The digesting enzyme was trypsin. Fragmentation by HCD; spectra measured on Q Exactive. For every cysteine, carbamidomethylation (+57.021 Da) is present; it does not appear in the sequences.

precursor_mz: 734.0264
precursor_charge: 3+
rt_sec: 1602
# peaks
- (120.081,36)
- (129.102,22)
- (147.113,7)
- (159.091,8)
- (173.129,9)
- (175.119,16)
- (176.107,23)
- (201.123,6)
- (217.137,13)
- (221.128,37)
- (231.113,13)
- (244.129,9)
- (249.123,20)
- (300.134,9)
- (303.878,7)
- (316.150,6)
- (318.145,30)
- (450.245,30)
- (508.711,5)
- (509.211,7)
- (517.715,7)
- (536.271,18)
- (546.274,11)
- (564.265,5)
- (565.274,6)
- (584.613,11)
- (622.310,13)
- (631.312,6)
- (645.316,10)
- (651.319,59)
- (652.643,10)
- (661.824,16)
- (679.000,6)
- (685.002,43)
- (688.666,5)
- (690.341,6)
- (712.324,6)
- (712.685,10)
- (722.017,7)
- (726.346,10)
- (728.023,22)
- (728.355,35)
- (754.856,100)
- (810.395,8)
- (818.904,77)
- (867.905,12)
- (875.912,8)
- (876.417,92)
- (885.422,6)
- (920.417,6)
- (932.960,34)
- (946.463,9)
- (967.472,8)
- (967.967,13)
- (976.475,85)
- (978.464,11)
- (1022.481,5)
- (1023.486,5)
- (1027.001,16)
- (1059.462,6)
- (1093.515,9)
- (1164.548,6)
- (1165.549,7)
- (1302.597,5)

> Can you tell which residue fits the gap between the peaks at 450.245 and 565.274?
Peak-to-peak difference 115.029; matches aspartate (D), residue mass 115.027.

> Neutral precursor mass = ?
2199.057 Da = 3 × (m/z − 1.00728).

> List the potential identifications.
  FTSLDKGENGTLSREDFQR (99%)

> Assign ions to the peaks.
y1+ 175.119
y3+ 450.245
y4+ 565.274
y11++ 661.824
y12++ 726.346
y13++ 754.856
y14++ 818.904
y15++ 876.417
y16++ 932.960
y16+++ 622.310
y17++ 976.475
y17+++ 651.319
y18++ 1027.001
y18+++ 685.002
b2+ 249.123
b5+ 564.265
b16++ 875.912
y7-NH3+ 920.417
y14-NH3++ 810.395
y15-NH3++ 867.905
y17-H2O++ 967.472
y17-NH3++ 967.967
b2-H2O+ 231.113
b3-H2O+ 318.145
a2+ 221.128
a5+ 536.271
prec-H2O+++ 728.023
prec-NH3+++ 728.355
int. SL-CO 173.129
int. SL 201.123
int. DK 244.129
int. SLD 316.150
immonium F 120.081